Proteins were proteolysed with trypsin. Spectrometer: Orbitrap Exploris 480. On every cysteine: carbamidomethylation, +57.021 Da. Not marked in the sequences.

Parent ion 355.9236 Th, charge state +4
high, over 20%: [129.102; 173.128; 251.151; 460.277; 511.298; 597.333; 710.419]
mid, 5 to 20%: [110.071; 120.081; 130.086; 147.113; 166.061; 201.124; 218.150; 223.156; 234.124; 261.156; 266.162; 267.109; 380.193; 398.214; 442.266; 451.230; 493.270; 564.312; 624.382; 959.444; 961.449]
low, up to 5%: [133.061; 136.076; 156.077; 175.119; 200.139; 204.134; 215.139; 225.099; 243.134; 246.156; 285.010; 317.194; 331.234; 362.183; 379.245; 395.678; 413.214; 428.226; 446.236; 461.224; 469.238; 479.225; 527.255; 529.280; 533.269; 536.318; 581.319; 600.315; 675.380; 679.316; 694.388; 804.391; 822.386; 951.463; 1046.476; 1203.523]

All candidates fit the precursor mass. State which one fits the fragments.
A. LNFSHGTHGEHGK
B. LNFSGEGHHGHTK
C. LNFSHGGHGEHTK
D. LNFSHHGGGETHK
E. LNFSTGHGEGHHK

A - LNFSHGTHGEHGK.

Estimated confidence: near certain, 98%
Labelled peaks: 147.113 (y1), 204.134 (y2), 527.255 (y5), 822.386 (y8), 959.444 (y9), 1046.476 (y10), 129.102 (y1-18), 130.086 (y1-17), 200.139 (a2), 110.071 (immonium H), 120.081 (immonium F)